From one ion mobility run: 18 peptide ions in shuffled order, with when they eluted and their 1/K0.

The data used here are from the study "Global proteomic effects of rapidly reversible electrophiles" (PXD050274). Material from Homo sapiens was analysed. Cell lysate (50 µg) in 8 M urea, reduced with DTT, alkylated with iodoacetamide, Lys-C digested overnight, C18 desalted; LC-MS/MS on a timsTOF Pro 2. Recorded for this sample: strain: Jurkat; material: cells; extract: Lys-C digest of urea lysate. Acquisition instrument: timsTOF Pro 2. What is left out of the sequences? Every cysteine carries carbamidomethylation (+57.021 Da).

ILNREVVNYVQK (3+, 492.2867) RT 25.0 min; 1/K0 = 0.789
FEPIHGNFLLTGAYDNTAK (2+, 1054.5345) RT 37.1 min; 1/K0 = 1.201
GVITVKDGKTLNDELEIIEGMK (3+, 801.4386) RT 38.9 min; 1/K0 = 1.023
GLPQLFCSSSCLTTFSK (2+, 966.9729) RT 41.9 min; 1/K0 = 1.141
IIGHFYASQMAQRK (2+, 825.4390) RT 23.1 min; 1/K0 = 1.088
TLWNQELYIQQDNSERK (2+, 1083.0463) RT 31.8 min; 1/K0 = 1.213
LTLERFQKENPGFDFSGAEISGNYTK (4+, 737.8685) RT 35.0 min; 1/K0 = 1.017
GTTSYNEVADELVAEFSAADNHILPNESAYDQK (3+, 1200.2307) RT 49.1 min; 1/K0 = 1.074
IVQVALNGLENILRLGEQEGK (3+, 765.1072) RT 48.2 min; 1/K0 = 1.017
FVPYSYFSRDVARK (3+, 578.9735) RT 29.4 min; 1/K0 = 0.848
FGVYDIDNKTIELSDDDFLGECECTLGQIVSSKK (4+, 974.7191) RT 45.2 min; 1/K0 = 1.134
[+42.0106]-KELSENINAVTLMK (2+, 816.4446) RT 32.9 min; 1/K0 = 1.094
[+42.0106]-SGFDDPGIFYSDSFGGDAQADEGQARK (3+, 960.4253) RT 40.9 min; 1/K0 = 1.038
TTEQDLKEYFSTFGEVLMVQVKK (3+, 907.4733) RT 48.1 min; 1/K0 = 1.112
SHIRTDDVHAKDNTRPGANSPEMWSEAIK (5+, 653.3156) RT 23.9 min; 1/K0 = 0.939
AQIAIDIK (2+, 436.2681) RT 28.3 min; 1/K0 = 0.786
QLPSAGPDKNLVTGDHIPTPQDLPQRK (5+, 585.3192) RT 29.2 min; 1/K0 = 0.904
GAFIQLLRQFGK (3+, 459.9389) RT 40.7 min; 1/K0 = 0.756